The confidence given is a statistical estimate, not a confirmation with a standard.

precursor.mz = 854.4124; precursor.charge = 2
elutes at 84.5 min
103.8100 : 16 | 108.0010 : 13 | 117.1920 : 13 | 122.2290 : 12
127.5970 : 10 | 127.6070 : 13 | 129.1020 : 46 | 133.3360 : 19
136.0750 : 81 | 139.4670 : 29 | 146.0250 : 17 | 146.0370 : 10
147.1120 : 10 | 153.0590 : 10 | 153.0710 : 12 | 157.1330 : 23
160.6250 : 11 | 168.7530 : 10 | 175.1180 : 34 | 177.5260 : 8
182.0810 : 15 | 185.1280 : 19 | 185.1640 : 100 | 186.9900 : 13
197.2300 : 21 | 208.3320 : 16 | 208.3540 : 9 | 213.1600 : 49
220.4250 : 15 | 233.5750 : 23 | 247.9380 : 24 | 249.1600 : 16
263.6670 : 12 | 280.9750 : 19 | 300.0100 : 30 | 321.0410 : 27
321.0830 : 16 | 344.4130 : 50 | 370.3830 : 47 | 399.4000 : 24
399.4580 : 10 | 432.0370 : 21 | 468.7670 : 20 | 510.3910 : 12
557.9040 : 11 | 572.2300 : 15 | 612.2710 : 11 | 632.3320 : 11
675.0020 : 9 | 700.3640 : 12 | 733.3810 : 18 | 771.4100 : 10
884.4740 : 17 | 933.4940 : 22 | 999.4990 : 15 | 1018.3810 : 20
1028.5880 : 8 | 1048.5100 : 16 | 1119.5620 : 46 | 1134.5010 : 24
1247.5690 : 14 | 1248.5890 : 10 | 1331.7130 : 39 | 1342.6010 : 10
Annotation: 136.0750: immonium Y, 182.0810: y(1), 700.3640: b(6), 771.4100: b(7), 884.4740: b(8), 999.4990: b(9), 1342.6010: b(13)
Match: KNESQLALDGGDNLAY
P(correct): 0.70
Runners-up: another sequence or form, 0.30

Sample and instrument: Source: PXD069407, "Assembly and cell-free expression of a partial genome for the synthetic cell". Experimental condition: material: cell-free expression reaction (PURE system); time: 16 h at 37 °C; extract: tryptic digest. The proteins underwent trypsin digestion. Spectrometer: Q Exactive.